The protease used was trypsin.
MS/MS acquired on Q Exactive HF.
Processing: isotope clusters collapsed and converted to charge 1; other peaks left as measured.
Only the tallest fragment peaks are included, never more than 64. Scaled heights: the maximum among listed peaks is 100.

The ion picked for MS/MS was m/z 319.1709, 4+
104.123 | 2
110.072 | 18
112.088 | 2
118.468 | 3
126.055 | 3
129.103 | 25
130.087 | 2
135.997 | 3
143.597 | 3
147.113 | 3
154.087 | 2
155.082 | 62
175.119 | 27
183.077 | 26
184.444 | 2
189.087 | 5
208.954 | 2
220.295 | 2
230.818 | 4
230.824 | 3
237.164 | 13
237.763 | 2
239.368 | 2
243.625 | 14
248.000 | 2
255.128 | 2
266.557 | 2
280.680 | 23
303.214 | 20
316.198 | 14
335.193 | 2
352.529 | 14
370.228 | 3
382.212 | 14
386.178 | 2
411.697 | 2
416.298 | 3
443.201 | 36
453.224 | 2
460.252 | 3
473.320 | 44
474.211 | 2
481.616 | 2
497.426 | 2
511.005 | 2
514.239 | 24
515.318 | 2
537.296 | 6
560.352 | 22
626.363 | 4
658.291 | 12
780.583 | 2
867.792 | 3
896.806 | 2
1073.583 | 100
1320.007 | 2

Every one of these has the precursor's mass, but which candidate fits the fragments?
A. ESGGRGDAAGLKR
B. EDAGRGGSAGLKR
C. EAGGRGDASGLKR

It's C: EAGGRGDASGLKR. For the b and y ions, the match counts are 6 for A, 7 for B and 11 for C.

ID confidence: near certain, 99%
Identified fragments: 112.088 = imm(R-NH3); 143.597 = y2-NH3++; 175.119 = y1; 183.077 = b2-H2O; 237.164 = y4++; 280.680 = y5++; 303.214 = y2; 316.198 = y6++; 382.212 = y12+++; 386.178 = internal GRGD; 416.298 = y3; 453.224 = b5-H2O; 473.320 = y4; 537.296 = y11++; 560.352 = y5; 1073.583 = y11